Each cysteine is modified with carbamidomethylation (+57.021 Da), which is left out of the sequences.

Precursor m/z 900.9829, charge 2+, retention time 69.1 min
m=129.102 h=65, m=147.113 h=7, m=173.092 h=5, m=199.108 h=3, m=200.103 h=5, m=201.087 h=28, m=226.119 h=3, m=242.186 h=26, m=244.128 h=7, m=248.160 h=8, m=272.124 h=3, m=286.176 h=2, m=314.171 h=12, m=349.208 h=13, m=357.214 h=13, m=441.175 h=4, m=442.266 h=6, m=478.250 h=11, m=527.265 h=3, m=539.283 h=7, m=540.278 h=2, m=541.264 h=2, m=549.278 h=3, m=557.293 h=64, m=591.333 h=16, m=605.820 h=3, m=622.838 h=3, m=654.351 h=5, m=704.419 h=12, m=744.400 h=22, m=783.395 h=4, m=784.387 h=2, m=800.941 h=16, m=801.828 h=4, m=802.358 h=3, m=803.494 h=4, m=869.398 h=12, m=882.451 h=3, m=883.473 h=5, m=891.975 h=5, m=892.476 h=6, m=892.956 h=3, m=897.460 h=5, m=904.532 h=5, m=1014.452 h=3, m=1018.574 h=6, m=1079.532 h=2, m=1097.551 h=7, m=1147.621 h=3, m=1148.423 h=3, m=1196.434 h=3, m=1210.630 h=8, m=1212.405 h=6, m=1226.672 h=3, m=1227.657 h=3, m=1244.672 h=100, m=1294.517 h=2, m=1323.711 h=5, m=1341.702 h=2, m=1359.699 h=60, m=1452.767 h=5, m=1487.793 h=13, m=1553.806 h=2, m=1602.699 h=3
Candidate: AEIKDPENTVILETTK
Reliability: 0.99
Not ruled out: n/a
PTMs: none
Molecular formula: C78H133N19O29
Share of listed intensity explained: 88%
Backbone bonds with an ion: 14 of 15
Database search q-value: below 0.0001
Measured neutral mass: 1799.951 Da
Residues the ladder does not order: A1-E2
Assigned peaks:
- 129.102: y_1-H2O
- 147.113: y_1
- 173.092: a_2
- 201.087: b_2
- 242.186: internal IK
- 244.128: internal KD
- 248.160: y_2
- 286.176: a_3
- 314.171: b_3
- 349.208: y_3
- 357.214: internal IKD
- 442.266: b_4
- 478.250: y_4
- 539.283: b_5-H2O
- 541.264: internal PENTV
- 549.278: b_10^2+
- 557.293: b_5
- 591.333: y_5
- 605.820: b_11^2+
- 622.838: y_11^2+
- 654.351: b_6
- 704.419: y_6
- 744.400: y_13^2+
- 783.395: b_7
- 800.941: y_14^2+
- 803.494: y_7
- 891.975: precursor-H2O^2+
- 892.476: precursor-NH3^2+
- 904.532: y_8
- 1018.574: y_9
- 1079.532: b_10-H2O
- 1097.551: b_10
- 1147.621: y_10
- 1210.630: b_11
- 1226.672: y_11-H2O
- 1227.657: y_11-NH3
- 1244.672: y_11
- 1323.711: b_12
- 1359.699: y_12
- 1452.767: b_13
- 1487.793: y_13
- 1553.806: b_14

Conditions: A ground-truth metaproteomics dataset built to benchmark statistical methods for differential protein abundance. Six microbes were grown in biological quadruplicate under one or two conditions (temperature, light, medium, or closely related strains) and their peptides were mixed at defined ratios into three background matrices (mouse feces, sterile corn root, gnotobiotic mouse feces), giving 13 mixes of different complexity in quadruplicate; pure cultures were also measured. enzyme=trypsin. Fragmentation: HCD; instrument: Orbitrap Exploris 480.